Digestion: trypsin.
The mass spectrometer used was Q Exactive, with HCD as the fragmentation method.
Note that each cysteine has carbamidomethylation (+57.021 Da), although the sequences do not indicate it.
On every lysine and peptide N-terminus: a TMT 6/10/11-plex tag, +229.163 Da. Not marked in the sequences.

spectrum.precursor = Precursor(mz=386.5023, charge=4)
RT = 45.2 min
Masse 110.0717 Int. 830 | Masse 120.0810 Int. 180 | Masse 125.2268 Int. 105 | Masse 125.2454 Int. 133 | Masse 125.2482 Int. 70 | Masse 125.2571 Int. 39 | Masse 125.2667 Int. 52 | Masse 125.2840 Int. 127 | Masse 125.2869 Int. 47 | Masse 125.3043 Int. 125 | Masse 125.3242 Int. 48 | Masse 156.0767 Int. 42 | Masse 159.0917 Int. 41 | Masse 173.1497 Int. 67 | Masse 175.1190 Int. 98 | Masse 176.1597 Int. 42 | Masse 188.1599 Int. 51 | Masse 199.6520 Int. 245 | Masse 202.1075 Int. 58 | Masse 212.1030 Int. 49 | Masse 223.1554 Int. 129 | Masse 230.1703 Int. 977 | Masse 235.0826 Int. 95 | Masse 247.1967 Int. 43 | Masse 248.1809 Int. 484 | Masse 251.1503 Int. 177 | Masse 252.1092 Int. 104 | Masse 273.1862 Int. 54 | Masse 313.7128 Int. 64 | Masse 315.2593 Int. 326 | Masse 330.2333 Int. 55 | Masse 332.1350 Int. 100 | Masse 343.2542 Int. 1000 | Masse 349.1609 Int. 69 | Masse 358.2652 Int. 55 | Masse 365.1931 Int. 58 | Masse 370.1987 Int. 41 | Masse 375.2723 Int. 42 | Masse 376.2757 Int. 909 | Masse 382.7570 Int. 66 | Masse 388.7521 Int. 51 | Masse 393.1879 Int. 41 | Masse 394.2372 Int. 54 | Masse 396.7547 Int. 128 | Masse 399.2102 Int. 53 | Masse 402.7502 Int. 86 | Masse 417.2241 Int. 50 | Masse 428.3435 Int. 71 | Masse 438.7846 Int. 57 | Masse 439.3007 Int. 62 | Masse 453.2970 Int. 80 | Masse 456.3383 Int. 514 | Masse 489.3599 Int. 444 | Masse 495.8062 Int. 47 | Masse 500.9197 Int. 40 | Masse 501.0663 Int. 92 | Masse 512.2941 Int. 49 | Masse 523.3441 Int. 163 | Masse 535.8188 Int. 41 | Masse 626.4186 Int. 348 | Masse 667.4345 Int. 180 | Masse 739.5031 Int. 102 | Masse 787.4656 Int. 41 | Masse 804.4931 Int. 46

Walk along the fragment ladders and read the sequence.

A precursor at m/z 386.5023 with charge 4+ means a neutral mass of 1541.980 Da.

y ladder (C-terminus first), start = water + proton (19.018):
y1 376.2757: +357.2579 = K(+229.16)
y2 489.3599: +113.0842 = L/I
y3 626.4186: +137.0587 = H
y4 739.5031: +113.0845 = L/I
Final y -> MH+: 803.48 = a gap (residues unknown)

The b ions, taken from the N-terminus, build up from a proton (1.007):
b1 343.2542: +342.2469 = L/I with the terminal +229.16
b2 456.3383: +113.0841 = L/I
b4 667.4345: +211.0962 = possibly N + P
b5 804.4931: +137.0586 = H

Partial sequence: LL{211.0962}HLHLK. Any L could be I.

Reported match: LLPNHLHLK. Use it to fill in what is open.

The gap of 211.0962 is PN, calculated 211.096.
The whole peptide comes to 1541.981 Da, against 1541.980 measured.

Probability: 0.99
What each peak is: {"H immonium": 110.07, "int. PN": 212.10, "int. HL-CO": 223.16, "cleaved tag": 230.17, "int. HL": 251.15, "int. NH": 252.11, "y3++": 313.71, "a1": 315.26, "b1": 343.25, "int. PNH": 349.16, "y1-H2O": 358.27, "int. NHL": 365.19, "y1": 376.28, "b5-NH3++": 394.24, "b5++": 402.75, "a2": 428.34, "y5++": 438.78, "b2": 456.34, "y2": 489.36, "y6++": 495.81, "y7-NH3++": 535.82, "y3": 626.42, "b4": 667.43, "y4": 739.50, "b5-NH3": 787.47, "b5": 804.49}